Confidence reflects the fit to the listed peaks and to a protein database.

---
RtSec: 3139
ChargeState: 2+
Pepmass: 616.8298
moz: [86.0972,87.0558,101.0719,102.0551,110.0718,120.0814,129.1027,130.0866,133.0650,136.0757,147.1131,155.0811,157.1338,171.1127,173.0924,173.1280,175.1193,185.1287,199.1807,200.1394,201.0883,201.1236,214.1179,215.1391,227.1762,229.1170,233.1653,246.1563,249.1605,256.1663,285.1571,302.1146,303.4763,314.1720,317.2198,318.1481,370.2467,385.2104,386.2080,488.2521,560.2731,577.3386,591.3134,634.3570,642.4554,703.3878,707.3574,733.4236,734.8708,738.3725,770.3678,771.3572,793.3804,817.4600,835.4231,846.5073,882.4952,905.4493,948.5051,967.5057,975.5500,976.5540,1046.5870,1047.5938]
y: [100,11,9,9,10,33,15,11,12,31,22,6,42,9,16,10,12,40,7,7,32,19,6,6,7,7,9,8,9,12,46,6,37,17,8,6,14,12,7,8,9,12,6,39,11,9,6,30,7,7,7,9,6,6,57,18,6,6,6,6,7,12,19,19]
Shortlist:
  LGNLPFSIDEK (0.98)
Precursor error: +0.2 ppm
Matched intensity: 33%
Backbone bonds with an ion: 5 of 10
Measured neutral mass: 1231.645 Da
Order not shown by the fragments: L1-G2, F6-E10
Fragment assignments:
imm. L/I 86.10
y7 835.42
b3 285.16
imm. F 120.08
y1 147.11
y1-H2O 129.10
imm. N 87.06
y1-NH3 130.09
b2 171.11
imm. E 102.06
int PFSID 560.27
y6 738.37
y8 948.51

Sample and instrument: Biological source: Drosophila melanogaster. Cells were separated with a subcellular protein fractionation kit with an adapted MNase step, then digested by iST with SP3. Peptides were run on nanoLC C18 with a 50-min gradient and DDA on a Q Exactive HF or Orbitrap Exploris 480. Sample details: material: cultured cells; medium: Schneider's Drosophila medium; time: 48 h. The peptides result from digestion with trypsin. Run on Q Exactive HF, fragmented with HCD.